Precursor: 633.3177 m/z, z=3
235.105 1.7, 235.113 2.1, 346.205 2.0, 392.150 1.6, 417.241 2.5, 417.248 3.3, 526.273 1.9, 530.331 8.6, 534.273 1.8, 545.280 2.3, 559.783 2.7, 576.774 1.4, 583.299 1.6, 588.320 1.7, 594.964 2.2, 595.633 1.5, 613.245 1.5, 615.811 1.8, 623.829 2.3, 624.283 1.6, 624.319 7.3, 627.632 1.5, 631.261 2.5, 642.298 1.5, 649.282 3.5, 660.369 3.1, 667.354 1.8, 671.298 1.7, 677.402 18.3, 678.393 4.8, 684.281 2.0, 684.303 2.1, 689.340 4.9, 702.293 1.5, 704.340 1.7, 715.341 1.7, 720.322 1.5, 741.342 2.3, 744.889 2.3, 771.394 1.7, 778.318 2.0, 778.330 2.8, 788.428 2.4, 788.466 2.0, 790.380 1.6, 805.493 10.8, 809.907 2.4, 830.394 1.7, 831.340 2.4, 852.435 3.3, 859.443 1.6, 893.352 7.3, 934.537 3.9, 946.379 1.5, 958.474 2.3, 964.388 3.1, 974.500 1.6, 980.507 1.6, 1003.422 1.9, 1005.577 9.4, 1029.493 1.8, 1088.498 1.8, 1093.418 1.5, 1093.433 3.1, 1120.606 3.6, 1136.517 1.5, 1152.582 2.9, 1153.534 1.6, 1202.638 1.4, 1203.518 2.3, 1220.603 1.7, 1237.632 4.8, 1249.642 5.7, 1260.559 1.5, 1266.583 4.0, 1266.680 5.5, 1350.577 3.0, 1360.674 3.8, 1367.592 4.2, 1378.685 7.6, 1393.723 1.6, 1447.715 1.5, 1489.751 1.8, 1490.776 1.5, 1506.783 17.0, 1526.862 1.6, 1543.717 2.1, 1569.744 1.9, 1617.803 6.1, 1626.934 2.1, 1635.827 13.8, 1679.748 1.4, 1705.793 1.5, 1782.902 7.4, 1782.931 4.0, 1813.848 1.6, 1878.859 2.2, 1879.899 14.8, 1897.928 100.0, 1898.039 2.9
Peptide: DFEKEEDAEKFLAQAK
P(correct): 0.99
Elemental formula: C84H128N20O30
Precursor error: +10.9 ppm
Bonds covered: 13 of 15
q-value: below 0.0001
Source protein: DNA topoisomerase 1 (topA, A0A3M7LCM6)
Protein positions: 211-226
Order taken from the database: Q14-K16
Annotation: 346.205 y3; 417.248 y4; 530.331 y5; 677.402 y6; 805.493 y7; 934.537 y8; 1005.577 y9; 1120.606 y10; 1249.642 y11; 1378.685 y12; 1506.783 y13; 1635.827 y14; 1782.902 y15; 392.150 b3; 649.282 b5; 778.330 b6; 893.352 b7; 964.388 b8; 1093.433 b9; 741.342 b12^2; 660.369 y6-17; 788.466 y7-17; 1360.674 y12-18; 1489.751 y13-17; 744.889 y13-18^2; 1617.803 y14-18; 809.907 y14-17^2; 631.261 b5-18; 946.379 b8-18; 1203.518 b10-18; 1350.577 b11-18; 235.105 a2; 627.632 p-17^3; 1897.928 p

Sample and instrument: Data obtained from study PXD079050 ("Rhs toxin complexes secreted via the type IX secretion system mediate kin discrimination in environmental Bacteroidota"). Sample origin: Chryseobacterium nematophagum. Sample conditions: material: culture supernatant (secreted proteins); time: overnight culture; extract: TCA precipitation. Proteins were cut into peptides with trypsin. Note that the instrument was timsTOF HT.